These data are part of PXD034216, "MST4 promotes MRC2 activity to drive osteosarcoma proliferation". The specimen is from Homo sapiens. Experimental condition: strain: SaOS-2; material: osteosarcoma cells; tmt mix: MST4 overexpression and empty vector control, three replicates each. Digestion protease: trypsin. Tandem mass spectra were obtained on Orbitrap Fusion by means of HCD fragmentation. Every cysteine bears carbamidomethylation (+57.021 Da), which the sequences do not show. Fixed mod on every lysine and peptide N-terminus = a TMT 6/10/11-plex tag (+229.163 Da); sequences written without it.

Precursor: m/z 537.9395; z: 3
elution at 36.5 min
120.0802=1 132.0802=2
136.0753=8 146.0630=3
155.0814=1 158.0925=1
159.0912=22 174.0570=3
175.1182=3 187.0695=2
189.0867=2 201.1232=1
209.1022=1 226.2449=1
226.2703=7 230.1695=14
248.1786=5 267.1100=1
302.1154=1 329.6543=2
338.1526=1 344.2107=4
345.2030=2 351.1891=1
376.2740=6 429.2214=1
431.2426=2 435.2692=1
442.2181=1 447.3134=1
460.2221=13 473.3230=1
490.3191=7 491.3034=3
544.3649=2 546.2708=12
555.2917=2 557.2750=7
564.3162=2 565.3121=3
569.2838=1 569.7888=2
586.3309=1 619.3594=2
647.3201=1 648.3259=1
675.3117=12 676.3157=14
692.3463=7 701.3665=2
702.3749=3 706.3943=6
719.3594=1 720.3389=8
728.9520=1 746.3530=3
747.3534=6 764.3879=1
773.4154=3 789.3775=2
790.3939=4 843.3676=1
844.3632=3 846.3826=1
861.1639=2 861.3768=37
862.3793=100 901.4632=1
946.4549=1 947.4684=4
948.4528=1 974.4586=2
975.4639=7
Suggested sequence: DDPYWSENK (0.99)
PTMs: only the fixed ones
Elemental formula: C67[13C]8H108N14[15N]2O23
Monoisotopic mass: 1610.7982 Da
Matched intensity: 25%
Cleavages seen: 7 of 8
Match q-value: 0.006
Taxon: Homo sapiens
Peaks accounted for:
376.2740  y1
490.3191  y2
619.3594  y3
706.3943  y4
460.2221  b2
557.2750  b3
720.3389  b4
442.2181  b2-H2O
692.3463  a4
136.0753  imm Y
159.0912  imm W
230.1695  whole tag